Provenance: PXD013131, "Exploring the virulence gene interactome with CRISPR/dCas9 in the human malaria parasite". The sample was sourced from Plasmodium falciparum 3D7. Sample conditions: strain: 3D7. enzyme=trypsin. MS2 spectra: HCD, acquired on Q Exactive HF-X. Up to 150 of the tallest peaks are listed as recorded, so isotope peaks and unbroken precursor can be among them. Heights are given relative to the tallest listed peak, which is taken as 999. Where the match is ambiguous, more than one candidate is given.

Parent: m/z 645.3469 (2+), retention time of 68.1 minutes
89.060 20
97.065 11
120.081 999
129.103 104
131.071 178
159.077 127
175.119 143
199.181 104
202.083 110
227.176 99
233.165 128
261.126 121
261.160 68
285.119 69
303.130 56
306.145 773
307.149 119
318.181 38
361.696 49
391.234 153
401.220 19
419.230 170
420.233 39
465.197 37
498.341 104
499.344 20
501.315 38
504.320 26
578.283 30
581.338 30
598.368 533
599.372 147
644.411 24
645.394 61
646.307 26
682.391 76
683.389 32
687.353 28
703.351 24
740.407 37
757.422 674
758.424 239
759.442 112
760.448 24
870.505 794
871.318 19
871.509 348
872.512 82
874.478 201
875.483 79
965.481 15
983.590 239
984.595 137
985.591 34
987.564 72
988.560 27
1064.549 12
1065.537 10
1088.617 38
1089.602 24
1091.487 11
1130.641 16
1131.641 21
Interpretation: SNTIDNFPLLR 99%
Modified residues: none | Molecular formula: C57H92N16O18 | Monoisotopic mass: 1288.6776 Da | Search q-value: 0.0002 | Source protein: Glycerol-3-phosphate dehydrogenase (PF3D7_0306400, O97245) | Protein positions: 191-201 | Taxon: Plasmodium falciparum | Neutral mass: 1288.679 Da
Fragment assignments: [(175.119, "y1 +R"), (498.341, "y4 +PLL"), (874.478, "y7 +DNF"), (987.564, "y8 +I"), (1088.617, "y9 +T"), (202.083, "b2 +SN"), (303.130, "b3 +T"), (285.119, "b3-H2O"), (120.081, "immonium F"), (499.344, "y4 isotope"), (875.483, "y7 isotope"), (988.560, "y8 isotope")]